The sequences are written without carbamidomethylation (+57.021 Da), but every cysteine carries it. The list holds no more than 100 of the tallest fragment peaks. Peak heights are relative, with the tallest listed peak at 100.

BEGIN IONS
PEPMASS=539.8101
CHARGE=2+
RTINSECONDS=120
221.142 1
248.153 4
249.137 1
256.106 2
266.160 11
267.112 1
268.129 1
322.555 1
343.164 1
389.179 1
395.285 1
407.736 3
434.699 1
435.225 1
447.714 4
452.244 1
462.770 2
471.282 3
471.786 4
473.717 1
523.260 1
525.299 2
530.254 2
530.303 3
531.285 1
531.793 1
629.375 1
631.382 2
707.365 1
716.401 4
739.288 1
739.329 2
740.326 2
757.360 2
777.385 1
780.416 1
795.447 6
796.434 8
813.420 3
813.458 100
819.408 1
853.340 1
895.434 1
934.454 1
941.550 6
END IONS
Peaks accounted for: [(530.303, "y4"), (629.375, "y5"), (716.401, "y6"), (813.458, "y7"), (941.550, "y8"), (471.282, "y8++"), (266.160, "b2"), (795.447, "y7-H2O"), (796.434, "y7-NH3"), (462.770, "y8-NH3++"), (248.153, "b2-H2O"), (249.137, "b2-NH3"), (525.299, "internal PSVIQ"), (471.786, "y8++ isotope")]
Matches:
* HKPSVIQNR [0.99]
Mods: none
Molecular formula: C46H79N17O13
Calculated monoisotopic mass: 1077.6043 Da
Error: +1.2 ppm
Matched intensity: 77%
Neutral mass: 1077.606 Da

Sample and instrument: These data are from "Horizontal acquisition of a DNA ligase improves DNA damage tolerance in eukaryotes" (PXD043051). The sample derives from Adineta vaga. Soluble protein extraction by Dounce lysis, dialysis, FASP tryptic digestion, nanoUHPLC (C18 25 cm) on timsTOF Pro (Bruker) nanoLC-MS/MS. The sample: material: whole animal soluble protein extract. The protein sample was treated with trypsin for digestion. Note that the instrument was timsTOF Pro.